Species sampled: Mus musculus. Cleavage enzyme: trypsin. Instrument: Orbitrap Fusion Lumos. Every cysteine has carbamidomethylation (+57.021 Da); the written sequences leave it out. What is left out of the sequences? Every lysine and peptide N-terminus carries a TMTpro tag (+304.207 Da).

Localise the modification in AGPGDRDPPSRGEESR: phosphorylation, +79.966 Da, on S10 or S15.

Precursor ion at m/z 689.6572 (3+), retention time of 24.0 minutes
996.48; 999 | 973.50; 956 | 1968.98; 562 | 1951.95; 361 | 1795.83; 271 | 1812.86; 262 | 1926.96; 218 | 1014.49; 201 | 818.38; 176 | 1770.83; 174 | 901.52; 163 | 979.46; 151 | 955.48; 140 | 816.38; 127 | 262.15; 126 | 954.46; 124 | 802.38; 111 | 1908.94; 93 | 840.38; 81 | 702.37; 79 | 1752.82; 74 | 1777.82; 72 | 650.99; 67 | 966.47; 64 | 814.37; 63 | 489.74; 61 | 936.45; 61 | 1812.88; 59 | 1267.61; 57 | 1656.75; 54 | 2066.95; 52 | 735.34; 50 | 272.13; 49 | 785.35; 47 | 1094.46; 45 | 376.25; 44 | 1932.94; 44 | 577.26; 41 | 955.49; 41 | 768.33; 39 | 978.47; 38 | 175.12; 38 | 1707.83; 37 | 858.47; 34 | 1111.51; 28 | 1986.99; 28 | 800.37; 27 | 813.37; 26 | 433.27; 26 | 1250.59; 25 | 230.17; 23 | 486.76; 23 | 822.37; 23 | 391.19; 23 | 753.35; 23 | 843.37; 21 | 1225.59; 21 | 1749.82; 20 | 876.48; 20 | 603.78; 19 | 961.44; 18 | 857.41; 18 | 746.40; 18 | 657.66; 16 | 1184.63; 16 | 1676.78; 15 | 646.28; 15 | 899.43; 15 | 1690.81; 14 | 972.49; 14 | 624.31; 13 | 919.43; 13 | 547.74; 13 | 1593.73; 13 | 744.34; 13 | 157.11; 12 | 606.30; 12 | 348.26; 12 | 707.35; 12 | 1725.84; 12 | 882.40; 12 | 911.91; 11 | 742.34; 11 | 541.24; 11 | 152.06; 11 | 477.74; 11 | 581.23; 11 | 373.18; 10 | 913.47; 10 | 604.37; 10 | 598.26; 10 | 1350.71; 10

The site is S10, and the peptide is written AGPGDRDPPS[Phospho]RGEESR. Ion(s) y2 at 262.15, y3 at 391.19 and y5 at 577.26: match for S10, no match for S15.

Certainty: 0.99
Matched peaks: 996.48: y9-H3PO4 | 973.50: b7 | 262.15: y2 | 802.38: y7-H3PO4 | 702.37: b5 | 1267.61: y11-H3PO4 | 2066.95: p | 1094.46: y9 | 376.25: b1 | 577.26: y5 | 955.49: b7-H2O | 175.12: y1 | 1707.83: b14-H3PO4 | 858.47: b6 | 1111.51: y10-H3PO4 | 433.27: b2 | 391.19: y3 | 1676.78: b13 | 899.43: y8-H3PO4 | 547.74: y9++ | 1593.73: y15-H3PO4 | 157.11: y1-H2O | 348.26: a1 | 541.24: int. PGDRD | 373.18: y3-H2O